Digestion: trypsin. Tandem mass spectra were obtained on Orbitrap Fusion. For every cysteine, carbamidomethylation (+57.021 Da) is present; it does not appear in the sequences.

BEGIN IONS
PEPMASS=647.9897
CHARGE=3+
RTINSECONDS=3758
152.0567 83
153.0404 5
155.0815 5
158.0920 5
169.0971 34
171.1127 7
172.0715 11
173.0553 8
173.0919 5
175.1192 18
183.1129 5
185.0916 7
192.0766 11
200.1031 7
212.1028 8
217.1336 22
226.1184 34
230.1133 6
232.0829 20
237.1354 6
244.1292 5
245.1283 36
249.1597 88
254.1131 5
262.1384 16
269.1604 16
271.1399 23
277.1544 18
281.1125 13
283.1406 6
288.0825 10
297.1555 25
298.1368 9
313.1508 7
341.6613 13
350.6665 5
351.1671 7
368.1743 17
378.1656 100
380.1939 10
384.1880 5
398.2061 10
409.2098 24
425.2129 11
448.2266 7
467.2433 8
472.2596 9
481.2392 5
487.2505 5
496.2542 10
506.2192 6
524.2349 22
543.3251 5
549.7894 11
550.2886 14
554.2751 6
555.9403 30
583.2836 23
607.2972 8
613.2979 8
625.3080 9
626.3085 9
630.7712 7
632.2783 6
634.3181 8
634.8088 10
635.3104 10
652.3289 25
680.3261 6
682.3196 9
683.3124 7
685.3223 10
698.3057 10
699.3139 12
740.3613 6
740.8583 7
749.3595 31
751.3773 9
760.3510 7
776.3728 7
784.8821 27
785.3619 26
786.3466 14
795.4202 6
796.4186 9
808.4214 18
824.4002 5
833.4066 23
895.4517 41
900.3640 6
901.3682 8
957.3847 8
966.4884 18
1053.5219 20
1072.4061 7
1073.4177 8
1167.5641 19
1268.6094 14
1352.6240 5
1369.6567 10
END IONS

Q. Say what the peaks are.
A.
AGA internal: 200.1031
GAT-18 internal: 212.1028
PAG internal: 226.1184
GAT internal: 230.1133
y2-18: 244.1292
a2: 249.1597
y2: 262.1384
b2: 277.1544
PAGA internal: 297.1555
PAGAT internal: 398.2061
y3: 409.2098
y8^2: 448.2266
y4-18: 506.2192
y4: 524.2349
y17^3: 555.9403
y5-18: 634.3181
y12^2: 634.8088
y12^2+i: 635.3104
y5: 652.3289
y15-18^2: 740.3613
y15-18^2+i: 740.8583
y15^2: 749.3595
y16-17^2: 776.3728
y16^2: 784.8821
y7: 808.4214
y17-18^2: 824.4002
y17^2: 833.4066
y8: 895.4517
y9: 966.4884
y10: 1053.5219
y11: 1167.5641
y12: 1268.6094
y13-17: 1352.6240
y13: 1369.6567

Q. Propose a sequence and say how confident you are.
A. LYPAGATTNSASGVKDFDK
P(correct): 0.99
Likely co-fragmented peptide: MVHVSAIGADGDSDSAYSR, 3+, precursor 646.63. Ions: y1 175.1192, b3 368.1743, y3 425.2129, b4 467.2433, y4 496.2542, b5 554.2751, y5 583.2836, b6 625.3080, y6 698.3057, b8 795.4202, y8 900.3640, y9 957.3847